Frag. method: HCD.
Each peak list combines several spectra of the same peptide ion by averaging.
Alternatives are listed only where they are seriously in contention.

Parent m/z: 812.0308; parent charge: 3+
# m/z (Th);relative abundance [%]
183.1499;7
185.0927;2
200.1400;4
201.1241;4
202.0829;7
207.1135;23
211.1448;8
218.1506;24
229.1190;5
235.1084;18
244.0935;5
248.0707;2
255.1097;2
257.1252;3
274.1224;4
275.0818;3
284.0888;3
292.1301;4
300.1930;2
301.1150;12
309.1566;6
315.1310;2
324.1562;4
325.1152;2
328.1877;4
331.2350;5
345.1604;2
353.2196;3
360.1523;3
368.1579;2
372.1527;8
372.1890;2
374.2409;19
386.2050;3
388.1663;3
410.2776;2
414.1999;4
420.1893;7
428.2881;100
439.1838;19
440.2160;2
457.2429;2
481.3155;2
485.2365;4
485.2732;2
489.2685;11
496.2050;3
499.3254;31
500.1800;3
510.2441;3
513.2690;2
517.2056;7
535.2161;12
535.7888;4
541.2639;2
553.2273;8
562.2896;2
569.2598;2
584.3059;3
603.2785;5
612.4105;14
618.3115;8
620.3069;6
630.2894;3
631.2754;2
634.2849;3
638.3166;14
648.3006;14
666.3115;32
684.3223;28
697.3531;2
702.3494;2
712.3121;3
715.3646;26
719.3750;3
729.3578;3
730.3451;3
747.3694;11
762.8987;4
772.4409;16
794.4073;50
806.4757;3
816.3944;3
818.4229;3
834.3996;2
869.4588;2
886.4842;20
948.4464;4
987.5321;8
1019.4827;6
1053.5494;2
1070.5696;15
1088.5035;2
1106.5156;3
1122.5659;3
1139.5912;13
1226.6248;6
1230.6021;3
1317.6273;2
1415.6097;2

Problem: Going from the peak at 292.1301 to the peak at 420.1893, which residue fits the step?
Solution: It works out to 128.0592, which fits glutamine (Q) (residue mass 128.0586).

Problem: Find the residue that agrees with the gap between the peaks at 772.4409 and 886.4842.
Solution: A gap of 114.0433 fits asparagine (N), residue mass 114.0429.

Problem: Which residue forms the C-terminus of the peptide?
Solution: Lysine (K)

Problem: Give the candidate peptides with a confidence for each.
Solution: YAGQDIVSNASC(cam)T(ph)TNC(cam)LAPLAK
Confidence: 90%
Next best: YAGQDIVSNASC(cam)TT(ph)NC(cam)LAPLAK - 5%

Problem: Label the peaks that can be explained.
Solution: 183.15 = PL-CO internal; 200.14 = y2-H2O; 201.12 = y2-NH3; 202.08 = SN internal; 207.11 = a2; 211.14 = PL internal; 218.15 = y2; 229.12 = DI internal; 235.11 = b2; 244.09 = QD internal; 248.07 = SC(cam) internal; 257.13 = AGQ internal; 274.12 = b3-H2O; 275.08 = NC(cam) internal; 292.13 = b3; 300.19 = IVS internal; 301.12 = GQD internal; 328.19 = DIV internal; 331.24 = y3; 345.16 = C(cam)LA internal; 353.22 = APLA internal; 360.15 = SNAS internal; 372.15 = AGQD internal; 372.19 = VSNA internal; 388.17 = NC(cam)L internal; 410.28 = y4-H2O; 414.20 = GQDI internal; 420.19 = b4; 428.29 = y4; 499.33 = y5; 517.21 = b5-H2O; 535.22 = b5; 535.79 = y10-H3PO4²⁺; 612.41 = y6; 620.31 = a6; 630.29 = b6-H2O; 631.28 = b6-NH3; 648.30 = b6; 719.38 = a7; 729.36 = b7-H2O; 730.35 = b7-NH3; 747.37 = b7; 772.44 = y7; 816.39 = b8-H2O; 834.40 = b8; 869.46 = y8-NH3; 886.48 = y8; 948.45 = b9; 987.53 = y9; 1019.48 = b10; 1070.57 = y10-H3PO4; 1088.50 = b11-H2O; 1106.52 = b11; 1230.60 = y11-H3PO4; 1317.63 = y12-H3PO4; 1415.61 = y12

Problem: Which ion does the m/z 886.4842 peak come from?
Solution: It is y8 at m/z 886.4842: the last 8 residues (NCLAPLAK), charge 1+.

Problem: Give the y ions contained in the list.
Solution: y2, y3, y4, y5, y6, y7, y8, y9 and y12.

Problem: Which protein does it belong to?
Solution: Glyceraldehyde-3-phosphate dehydrogenase A (gapA, P0A9B2), residues 139 to 160.